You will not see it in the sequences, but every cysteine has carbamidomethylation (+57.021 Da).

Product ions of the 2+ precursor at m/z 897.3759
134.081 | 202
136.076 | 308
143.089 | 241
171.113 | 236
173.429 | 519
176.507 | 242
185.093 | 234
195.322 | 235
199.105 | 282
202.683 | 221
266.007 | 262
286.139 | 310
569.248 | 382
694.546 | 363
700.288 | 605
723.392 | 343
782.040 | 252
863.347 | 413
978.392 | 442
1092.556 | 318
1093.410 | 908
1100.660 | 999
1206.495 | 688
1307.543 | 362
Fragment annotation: y(8) 1093.41, y(9) 1206.50, y(5) 700.29, y(7) 978.39, y(6) 863.35, y(4) 569.25, y(10) 1307.54, b(3) 286.14, immonium Y 136.08, b(2) 199.11, a(2) 171.11, internal PS 185.09
Possible sequences:
- TPSSNTLDDYMSCFR (99%)
Formula: C74H112N20O28S2; Precursor mass error: -1.3 ppm; Explained intensity: 55%; Backbone bonds with an ion: 9 of 14; Organism: Homo sapiens; Order taken from the database: T1-P2, S4-N5, S12-R15

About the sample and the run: This sample is of Homo sapiens origin. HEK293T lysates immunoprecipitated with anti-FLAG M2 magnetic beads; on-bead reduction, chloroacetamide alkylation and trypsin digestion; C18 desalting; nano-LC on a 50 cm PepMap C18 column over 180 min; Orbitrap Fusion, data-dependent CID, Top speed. Protease: trypsin. Instrument and fragmentation method: Orbitrap Fusion, HCD.